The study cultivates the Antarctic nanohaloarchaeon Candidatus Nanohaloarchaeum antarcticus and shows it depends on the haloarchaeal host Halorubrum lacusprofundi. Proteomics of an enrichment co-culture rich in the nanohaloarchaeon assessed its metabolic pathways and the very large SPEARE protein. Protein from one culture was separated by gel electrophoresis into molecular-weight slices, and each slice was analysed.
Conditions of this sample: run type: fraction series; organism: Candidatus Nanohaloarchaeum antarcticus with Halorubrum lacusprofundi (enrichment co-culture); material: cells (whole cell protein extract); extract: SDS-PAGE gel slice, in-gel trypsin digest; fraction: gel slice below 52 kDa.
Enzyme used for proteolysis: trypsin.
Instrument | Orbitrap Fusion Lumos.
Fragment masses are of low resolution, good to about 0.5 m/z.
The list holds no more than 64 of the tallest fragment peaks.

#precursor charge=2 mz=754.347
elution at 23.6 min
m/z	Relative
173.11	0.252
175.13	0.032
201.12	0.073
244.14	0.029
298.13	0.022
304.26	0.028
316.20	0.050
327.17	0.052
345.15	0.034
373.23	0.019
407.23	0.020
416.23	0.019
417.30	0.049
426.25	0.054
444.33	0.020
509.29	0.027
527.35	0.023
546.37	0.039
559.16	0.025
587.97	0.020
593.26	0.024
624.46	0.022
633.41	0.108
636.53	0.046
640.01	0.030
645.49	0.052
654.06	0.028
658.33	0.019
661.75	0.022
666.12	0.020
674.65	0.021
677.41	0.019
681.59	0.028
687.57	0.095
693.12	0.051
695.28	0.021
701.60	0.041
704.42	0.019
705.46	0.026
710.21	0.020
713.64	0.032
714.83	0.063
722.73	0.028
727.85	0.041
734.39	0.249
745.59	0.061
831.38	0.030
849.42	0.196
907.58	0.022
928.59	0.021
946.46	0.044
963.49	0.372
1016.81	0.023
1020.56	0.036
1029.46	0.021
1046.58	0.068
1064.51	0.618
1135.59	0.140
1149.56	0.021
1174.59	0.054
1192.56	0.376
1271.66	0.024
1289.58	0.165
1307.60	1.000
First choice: TVDGATNDTSEIER
ID confidence: 99%
Modifications: none | Monoisotopic mass: 1506.6798 Da | Cleavages seen: 12 of 13
Peaks accounted for: 173.11: a(2), 175.13: y(1), 201.12: b(2), 298.13: b(3)-H2O, 304.26: y(2), 316.20: b(3), 345.15: a(4), 373.23: b(4), 416.23: a(5), 417.30: y(3), 426.25: b(5)-H2O, 444.33: b(5), 527.35: b(6)-H2O, 546.37: y(4), 633.41: y(5), 734.39: y(6), 831.38: y(7)-H2O, 849.42: y(7), 946.46: y(8)-NH3, 963.49: y(8), 1046.58: y(9)-H2O, 1064.51: y(9), 1135.59: y(10), 1174.59: y(11)-H2O, 1192.56: y(11), 1289.58: y(12)-H2O, 1307.60: y(12)